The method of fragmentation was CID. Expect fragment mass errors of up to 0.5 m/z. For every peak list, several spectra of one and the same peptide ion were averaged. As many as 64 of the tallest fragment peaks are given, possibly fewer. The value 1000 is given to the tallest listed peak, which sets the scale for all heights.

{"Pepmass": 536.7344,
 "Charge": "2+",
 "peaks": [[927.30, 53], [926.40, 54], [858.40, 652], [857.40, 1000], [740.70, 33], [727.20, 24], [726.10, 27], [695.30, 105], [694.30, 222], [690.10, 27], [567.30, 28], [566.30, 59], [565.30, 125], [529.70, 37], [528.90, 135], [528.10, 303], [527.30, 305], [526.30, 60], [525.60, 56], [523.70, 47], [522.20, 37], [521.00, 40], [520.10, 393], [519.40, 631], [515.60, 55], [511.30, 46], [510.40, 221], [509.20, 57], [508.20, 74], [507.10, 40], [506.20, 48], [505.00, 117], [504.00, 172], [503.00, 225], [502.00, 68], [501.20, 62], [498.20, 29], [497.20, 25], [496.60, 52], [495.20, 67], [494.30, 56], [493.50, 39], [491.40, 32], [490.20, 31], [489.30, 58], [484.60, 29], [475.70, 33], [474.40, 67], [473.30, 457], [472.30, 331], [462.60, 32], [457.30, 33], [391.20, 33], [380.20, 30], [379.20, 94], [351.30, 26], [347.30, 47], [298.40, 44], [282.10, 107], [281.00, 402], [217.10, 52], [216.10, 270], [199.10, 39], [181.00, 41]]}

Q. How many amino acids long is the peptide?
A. Peptide length = 9 residues.

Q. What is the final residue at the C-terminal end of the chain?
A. Lysine [K].

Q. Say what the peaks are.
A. {"857.40": "y7", "858.40": "y7 M+1", "527.30": "prec-H2O 2+", "216.10": "b2", "694.30": "y6", "565.30": "y5", "695.30": "y6 M+1", "379.20": "b3", "508.20": "b4", "566.30": "y5 M+1", "494.30": "y4", "926.40": "b8", "347.30": "y3", "199.10": "b2-NH3", "380.20": "b3 M+1"}

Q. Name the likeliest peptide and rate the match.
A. SQYEAM(+15.99)AEK
Confidence: very high, 99%

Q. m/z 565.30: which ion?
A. m/z 565.30: y5, the last 5 residues (AMAEK), charge 1+.

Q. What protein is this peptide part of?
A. Keratin, type I cytoskeletal 19 (Krt19, Q63279), residues 257 to 265.

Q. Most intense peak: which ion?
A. At m/z 857.40 the ion is y7, which denotes the last 7 residues (YEAMAEK), charge 1+.

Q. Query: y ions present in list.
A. y3, y4, y5, y6 and y7.